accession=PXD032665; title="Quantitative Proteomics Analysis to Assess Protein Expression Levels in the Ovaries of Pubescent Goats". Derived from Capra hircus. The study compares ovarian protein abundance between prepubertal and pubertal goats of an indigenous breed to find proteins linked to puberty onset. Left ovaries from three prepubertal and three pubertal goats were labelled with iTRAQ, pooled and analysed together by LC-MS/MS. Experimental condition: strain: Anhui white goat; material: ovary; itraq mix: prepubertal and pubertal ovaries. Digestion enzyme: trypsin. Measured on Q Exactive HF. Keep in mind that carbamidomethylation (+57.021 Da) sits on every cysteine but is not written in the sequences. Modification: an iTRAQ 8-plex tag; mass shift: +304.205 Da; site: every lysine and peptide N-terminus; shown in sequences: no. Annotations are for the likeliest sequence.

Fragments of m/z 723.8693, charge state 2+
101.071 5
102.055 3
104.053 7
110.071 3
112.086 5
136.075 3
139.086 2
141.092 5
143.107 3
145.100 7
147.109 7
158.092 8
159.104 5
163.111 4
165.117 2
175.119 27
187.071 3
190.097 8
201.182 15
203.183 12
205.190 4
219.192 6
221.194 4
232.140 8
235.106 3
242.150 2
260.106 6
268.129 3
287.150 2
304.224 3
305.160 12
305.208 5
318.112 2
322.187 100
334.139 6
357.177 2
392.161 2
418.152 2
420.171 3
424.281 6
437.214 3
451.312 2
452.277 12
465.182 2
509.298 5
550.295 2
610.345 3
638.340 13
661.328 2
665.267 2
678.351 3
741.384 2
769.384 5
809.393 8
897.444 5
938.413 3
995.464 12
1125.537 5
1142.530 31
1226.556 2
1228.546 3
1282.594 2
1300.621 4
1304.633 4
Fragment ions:
y1 +R	175.119
y2 +F	322.187
y3 +D	437.214
y4 +L	550.295
y5 +Q	678.351
y6 +M	809.393
y8 +GE	995.464
b1 +F	452.277
b2 +G	509.298
b3 +E	638.340
b4 +M	769.384
b5 +Q	897.444
b7 +LD	1125.537
y1-NH3	158.092
y2-NH3	305.160
y5-NH3	661.328
a1	424.281
a3	610.345
a4	741.384
int(GE)	187.071
int(QL)	242.150
int(MQ)	260.106
int(GEM)	318.112
int(QLD)	357.177
immonium Q	101.071
immonium E	102.055
immonium M	104.053
immonium R-NH3	112.086
Sequence: FGEMQLDFR [99%]
Theoretical neutral mass: 1445.7280 Da
Error: -2.7 ppm
Observed mass: 1445.724 Da